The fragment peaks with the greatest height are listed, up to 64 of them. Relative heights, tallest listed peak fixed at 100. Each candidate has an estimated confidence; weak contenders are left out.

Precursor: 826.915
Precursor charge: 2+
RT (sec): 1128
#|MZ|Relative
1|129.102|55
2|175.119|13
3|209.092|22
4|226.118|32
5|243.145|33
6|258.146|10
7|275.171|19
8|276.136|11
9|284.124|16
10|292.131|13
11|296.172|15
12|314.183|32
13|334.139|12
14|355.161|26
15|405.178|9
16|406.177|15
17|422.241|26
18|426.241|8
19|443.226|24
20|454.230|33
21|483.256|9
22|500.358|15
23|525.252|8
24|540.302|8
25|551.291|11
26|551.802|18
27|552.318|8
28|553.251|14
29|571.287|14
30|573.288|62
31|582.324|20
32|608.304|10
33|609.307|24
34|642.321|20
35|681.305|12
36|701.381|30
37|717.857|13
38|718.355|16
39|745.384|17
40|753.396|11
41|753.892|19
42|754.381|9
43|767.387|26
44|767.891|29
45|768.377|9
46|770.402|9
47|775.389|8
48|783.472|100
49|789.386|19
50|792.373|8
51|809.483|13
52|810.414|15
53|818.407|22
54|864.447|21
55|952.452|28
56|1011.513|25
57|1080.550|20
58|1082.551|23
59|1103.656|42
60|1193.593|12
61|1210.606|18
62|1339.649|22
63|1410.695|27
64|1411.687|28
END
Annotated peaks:
573.288	y6
701.381	y7
864.447	y8
1011.513	y9
1082.551	y10
1210.606	y11
1339.649	y12
1410.695	y13
243.145	b2
314.183	b3
443.226	b4
571.287	b5
642.321	b6
789.386	b7
952.452	b8
1080.550	b9
717.857	b13 2+
767.387	b14 2+
1193.593	y11-NH3
226.118	b2-NH3
296.172	b3-H2O
609.307	b11-NH3 2+
818.407	p-NH3 2+
284.124	internal-PGE
355.161	internal-PGEA
454.230	internal-PGEAV
718.355	b13 2+ 13C
767.891	b14 2+ 13C
1411.687	y13 13C
Assignment: NKAEQAFYKPGEAVT
P(correct): 99%
Modified residues: none; Molecular formula: C74H113N19O24; Intensity explained: 54%; Cleavages seen: 10 of 14; From protein: Lipoprotein (Amuc_1622, B2ULZ8); Protein positions: 47-61; Residues the ladder does not order: N1-K2, P10-A13

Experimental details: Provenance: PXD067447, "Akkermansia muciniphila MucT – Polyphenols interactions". Source organism: Akkermansia muciniphila ATCC BAA-835. Sample conditions: strain: MucT (ATCC BAA-835); material: cells; medium: basal medium; treatment: vehicle control; time: 21 h. Proteolysis was carried out with trypsin. The spectra come from Orbitrap Exploris 480, and fragmentation was by HCD.